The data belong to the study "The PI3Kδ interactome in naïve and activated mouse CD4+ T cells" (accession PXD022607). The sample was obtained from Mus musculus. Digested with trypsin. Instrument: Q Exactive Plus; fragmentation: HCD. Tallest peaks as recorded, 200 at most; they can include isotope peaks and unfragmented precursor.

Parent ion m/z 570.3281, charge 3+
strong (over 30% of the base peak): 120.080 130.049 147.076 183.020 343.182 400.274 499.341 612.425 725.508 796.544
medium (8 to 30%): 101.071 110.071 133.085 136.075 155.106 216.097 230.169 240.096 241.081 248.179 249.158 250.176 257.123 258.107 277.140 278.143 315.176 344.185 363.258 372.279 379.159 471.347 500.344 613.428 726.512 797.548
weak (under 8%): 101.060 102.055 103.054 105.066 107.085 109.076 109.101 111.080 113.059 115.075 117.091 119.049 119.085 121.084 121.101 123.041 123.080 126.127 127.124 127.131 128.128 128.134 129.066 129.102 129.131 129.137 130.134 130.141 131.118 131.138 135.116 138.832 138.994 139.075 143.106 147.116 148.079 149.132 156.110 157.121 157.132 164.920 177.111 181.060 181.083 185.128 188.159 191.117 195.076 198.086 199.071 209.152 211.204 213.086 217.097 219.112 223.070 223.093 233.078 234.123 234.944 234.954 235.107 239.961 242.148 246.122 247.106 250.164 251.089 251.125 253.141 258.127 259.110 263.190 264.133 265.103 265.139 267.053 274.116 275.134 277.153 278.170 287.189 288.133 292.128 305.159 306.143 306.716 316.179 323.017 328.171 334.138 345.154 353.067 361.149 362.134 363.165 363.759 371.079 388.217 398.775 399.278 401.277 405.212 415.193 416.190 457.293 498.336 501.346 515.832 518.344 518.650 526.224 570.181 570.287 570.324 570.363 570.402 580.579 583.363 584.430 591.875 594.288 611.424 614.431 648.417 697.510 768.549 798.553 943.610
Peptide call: (+229.16)-GLVLIAFSQYLQQ
Conf.: 0.99
Alternatives: none in contention
Chemical formula: C78[13C]4H130N17[15N]O21
Theoretical neutral mass: 1707.9762 Da
Backbone bonds with an ion: 10 of 12
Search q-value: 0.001
Protein's organism: Bos taurus
Measured neutral mass: 1707.962 Da
Order not fixed by the main ion series: S8-Y10
Identified fragments: {"101.07": "Imm-Q", "120.08": "Imm-F", "121.08": "Imm-F 13C", "126.13": "reporter ion", "127.12": "reporter ion", "127.13": "reporter ion", "128.13": "reporter ion", "128.13": "reporter ion", "129.07": "y1-H2O", "129.13": "reporter ion", "129.14": "reporter ion", "130.13": "reporter ion", "130.14": "reporter ion", "131.14": "reporter ion", "136.08": "Imm-Y", "147.08": "y1", "148.08": "y1 13C", "157.13": "internal IA-CO", "185.13": "internal IA", "191.12": "internal AF-CO", "198.09": "internal SQ-H2O", "216.10": "internal SQ", "217.10": "internal FS-H2O", "219.11": "internal AF", "230.17": "cleaved tag", "235.11": "internal FS", "242.15": "internal LQ", "249.16": "internal YL-CO", "250.16": "internal YL-CO 13C", "257.12": "y2-H2O", "258.11": "y2-NH3", "258.13": "y2-H2O 13C", "259.11": "y2-NH3 13C", "264.13": "internal QY-CO", "265.14": "internal QY-CO 13C", "275.13": "y2", "277.15": "internal YL", "287.19": "b1", "288.13": "internal AFS-H2O", "292.13": "internal QY", "306.14": "internal AFS", "345.15": "internal FSQ-H2O", "361.15": "internal SQY-H2O", "363.17": "internal FSQ", "372.28": "a2", "379.16": "internal SQY", "388.22": "y3", "400.27": "b2", "401.28": "b2 13C", "405.21": "internal QYL", "471.35": "a3", "499.34": "b3", "500.34": "b3 13C", "501.35": "b3 13C2", "526.22": "internal FSQY", "584.43": "a4", "612.43": "b4", "613.43": "b4 13C", "614.43": "b4 13C2", "697.51": "a5", "725.51": "b5", "726.51": "b5 13C", "768.55": "a6", "796.54": "b6", "797.55": "b6 13C", "798.55": "b6 13C2", "943.61": "b7"}